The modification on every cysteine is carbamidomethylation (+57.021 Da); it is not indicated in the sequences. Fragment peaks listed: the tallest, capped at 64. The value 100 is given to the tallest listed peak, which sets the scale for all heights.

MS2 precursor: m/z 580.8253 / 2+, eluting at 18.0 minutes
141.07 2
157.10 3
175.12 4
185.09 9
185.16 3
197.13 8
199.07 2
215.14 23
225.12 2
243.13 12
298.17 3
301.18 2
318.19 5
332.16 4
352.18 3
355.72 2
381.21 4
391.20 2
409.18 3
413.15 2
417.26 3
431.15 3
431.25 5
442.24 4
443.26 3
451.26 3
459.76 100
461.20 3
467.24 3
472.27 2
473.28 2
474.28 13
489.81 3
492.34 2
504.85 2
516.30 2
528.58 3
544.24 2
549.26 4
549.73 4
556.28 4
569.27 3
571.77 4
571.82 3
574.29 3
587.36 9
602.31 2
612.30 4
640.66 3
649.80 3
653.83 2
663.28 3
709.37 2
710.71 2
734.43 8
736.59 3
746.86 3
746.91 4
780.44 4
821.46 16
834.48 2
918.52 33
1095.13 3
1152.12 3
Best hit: ELPSFLGK[+114.0429]R (0.99)
Mods: a diglycine remnant of ubiquitin on K8
Molecular formula: C52H85N15O15
Monoisotopic mass: 1159.6350 Da
Cleavages seen: 8 of 8
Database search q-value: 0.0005
Precursor neutral mass: 1159.636 Da
Annotation:
141.07 2 ?
157.10 3 internal PS-CO
175.12 4 y1
185.09 9 internal PS
185.16 3 ?
197.13 8 ?
199.07 2 ?
215.14 23 a2
225.12 2 b2-H2O
243.13 12 b2
298.17 3 internal LPS
301.18 2 ?
318.19 5 ?
332.16 4 internal PSF
352.18 3 ?
355.72 2 ?
381.21 4 ?
391.20 2 ?
409.18 3 ?
413.15 2 ?
417.26 3 y2
431.15 3 ?
431.25 5 ?
442.24 4 ?
443.26 3 ?
451.26 3 ?
459.76 100 y7++
461.20 3 ?
467.24 3 ?
472.27 2 ?
473.28 2 ?
474.28 13 y3
489.81 3 ?
492.34 2 ?
504.85 2 ?
516.30 2 y8++
528.58 3 ?
544.24 2 ?
549.26 4 ?
549.73 4 ?
556.28 4 b5-H2O
569.27 3 ?
571.77 4 ?
571.82 3 precursor-H2O++
574.29 3 b5
587.36 9 y4
602.31 2 ?
612.30 4 ?
640.66 3 ?
649.80 3 ?
653.83 2 ?
663.28 3 ?
709.37 2 ?
710.71 2 ?
734.43 8 y5
736.59 3 ?
746.86 3 ?
746.91 4 ?
780.44 4 ?
821.46 16 y6
834.48 2 ?
918.52 33 y7
1095.13 3 ?
1152.12 3 ?

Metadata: Biological source: Homo sapiens. Experimental condition: treatment: vehicle (DMSO). The enzyme used for digestion was trypsin. Recorded with HCD fragmentation (instrument: Orbitrap Fusion Lumos).